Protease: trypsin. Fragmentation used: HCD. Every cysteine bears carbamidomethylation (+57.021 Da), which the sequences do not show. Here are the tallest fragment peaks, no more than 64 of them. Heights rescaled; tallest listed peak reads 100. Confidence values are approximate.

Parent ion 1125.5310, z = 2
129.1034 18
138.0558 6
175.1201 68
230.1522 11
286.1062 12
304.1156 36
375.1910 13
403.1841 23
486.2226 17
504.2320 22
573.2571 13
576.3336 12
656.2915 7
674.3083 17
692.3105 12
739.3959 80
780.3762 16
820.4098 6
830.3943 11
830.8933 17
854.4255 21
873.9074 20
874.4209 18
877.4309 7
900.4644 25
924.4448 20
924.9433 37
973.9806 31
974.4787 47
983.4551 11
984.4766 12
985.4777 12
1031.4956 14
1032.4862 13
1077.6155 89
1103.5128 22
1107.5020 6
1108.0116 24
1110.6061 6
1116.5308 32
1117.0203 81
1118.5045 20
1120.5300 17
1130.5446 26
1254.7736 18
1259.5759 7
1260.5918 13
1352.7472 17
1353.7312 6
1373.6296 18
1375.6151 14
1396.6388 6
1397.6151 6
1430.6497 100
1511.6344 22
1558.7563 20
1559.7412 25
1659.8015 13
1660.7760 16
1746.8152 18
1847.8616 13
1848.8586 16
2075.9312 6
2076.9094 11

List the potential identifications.
TSDVTSTKGNEFEDYCLKR
P(correct): 99%

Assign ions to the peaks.
- 175.1201: y1
- 230.1522: internal TK
- 286.1062: b3-H2O
- 304.1156: b3
- 375.1910: a4
- 403.1841: b4
- 486.2226: b5-H2O
- 504.2320: b5
- 573.2571: b6-H2O
- 576.3336: y4
- 674.3083: b7-H2O
- 692.3105: b7
- 739.3959: y5
- 820.4098: b8
- 830.3943: y13^2+
- 830.8933: y13^2+ M+1
- 854.4255: y6
- 873.9074: y14^2+
- 877.4309: b9
- 924.4448: y15^2+
- 924.9433: y15^2+ M+1
- 973.9806: y16^2+
- 974.4787: y16^2+ M+1
- 983.4551: y7
- 1031.4956: y17^2+
- 1103.5128: b11-NH3
- 1116.5308: precursor-H2O^2+
- 1117.0203: precursor-NH3^2+
- 1120.5300: b11
- 1130.5446: y8
- 1259.5759: y9
- 1373.6296: y10
- 1396.6388: b13
- 1430.6497: y11
- 1511.6344: b14
- 1558.7563: y12
- 1659.8015: y13
- 1746.8152: y14
- 1847.8616: y15
- 1848.8586: y15 M+1
- 2075.9312: b18